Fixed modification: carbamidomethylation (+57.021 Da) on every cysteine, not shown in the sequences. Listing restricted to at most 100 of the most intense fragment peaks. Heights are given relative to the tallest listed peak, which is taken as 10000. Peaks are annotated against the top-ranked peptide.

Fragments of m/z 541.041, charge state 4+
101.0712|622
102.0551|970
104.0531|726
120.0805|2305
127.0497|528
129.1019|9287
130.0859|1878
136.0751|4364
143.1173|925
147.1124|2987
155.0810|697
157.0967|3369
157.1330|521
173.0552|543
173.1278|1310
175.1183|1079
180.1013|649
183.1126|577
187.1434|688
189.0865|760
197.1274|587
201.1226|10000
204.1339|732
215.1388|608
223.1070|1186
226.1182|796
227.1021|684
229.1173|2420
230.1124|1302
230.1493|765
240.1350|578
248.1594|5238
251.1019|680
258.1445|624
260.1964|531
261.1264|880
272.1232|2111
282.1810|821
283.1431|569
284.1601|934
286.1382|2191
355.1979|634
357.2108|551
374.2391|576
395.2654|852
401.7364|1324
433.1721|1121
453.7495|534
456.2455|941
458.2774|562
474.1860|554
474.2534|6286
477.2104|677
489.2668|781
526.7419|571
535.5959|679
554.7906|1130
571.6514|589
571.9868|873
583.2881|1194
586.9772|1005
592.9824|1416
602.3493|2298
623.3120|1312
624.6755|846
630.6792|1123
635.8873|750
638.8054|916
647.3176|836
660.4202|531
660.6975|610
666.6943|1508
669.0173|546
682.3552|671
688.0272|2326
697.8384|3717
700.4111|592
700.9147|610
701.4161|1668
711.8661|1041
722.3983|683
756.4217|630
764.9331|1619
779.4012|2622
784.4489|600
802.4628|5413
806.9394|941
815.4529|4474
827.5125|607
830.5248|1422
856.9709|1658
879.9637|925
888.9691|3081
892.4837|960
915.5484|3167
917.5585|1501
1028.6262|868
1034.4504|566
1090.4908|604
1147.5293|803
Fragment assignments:
y1 +K: 147.1124
y2 +T: 248.1594
y4 +PE: 474.2534
y5 +K: 602.3493
y6 +V: 701.4161
y7 +T: 802.4628
y7(2+): 401.7364
y8 +I: 915.5484
y8(2+): 458.2774
y9 +L: 1028.6262
y11(2+) +NK: 635.8873
y12(2+) +E: 700.4111
y13(2+) +E: 764.9331
y14(2+) +T: 815.4529
y15(2+) +M(ox): 888.9691
y15(3+): 592.9824
y16(3+) +I: 630.6792
y17(3+) +D: 669.0173
y18(3+) +G: 688.0272
b2 +VG: 157.0967
b3 +D: 272.1232
y1-NH3: 130.0859
y2-H2O: 230.1493
y3-H2O(2+): 180.1013
y4-H2O: 456.2455
y4-NH3(2+): 229.1173
y7-H2O: 784.4489
y13-NH3(2+): 756.4217
y14-NH3(2+): 806.9394
y15-CH4SO(2+): 856.9709
y15-H2O(2+): 879.9637
a2: 129.1019
internal GD: 173.0552
internal TV-CO: 173.1278
internal TV-H2O: 183.1126
internal IT-CO: 187.1434
internal IT-H2O: 197.1274
internal TV: 201.1226
internal IT: 215.1388
internal PE: 227.1021
internal IM(ox): 261.1264
internal GDI: 286.1382
internal KPE: 355.1979
internal GDIM(ox): 433.1721
imm(E): 102.0551
imm(M): 104.0531
y12(2+)+i: 700.9147
Proposed peptide: VGDIM(ox)TEENKLITVKPETK - 99%
PTMs: oxidation on M5
Theoretical neutral mass: 2160.1348 Da
Intensity explained: 64%
Cleavages seen: 16 of 18
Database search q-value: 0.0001
Protein's organism: Marchantia polymorpha
Precursor neutral mass: 2160.135 Da
Residues the ladder does not order: N9-K10, P16-E17

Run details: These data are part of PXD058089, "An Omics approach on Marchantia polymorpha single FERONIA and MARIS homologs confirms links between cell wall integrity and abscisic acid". The sample under study is from Marchantia polymorpha. Sample details: run type: fraction series; material: thallus with rhizoids; pooled conditions: Tak-1, Tak-2, Mpfer-1, Mpmri-1; extract: strong cation exchange fractionation; fraction: SCX fraction 7. Digestion enzyme: trypsin. Acquired on Q Exactive Plus with HCD.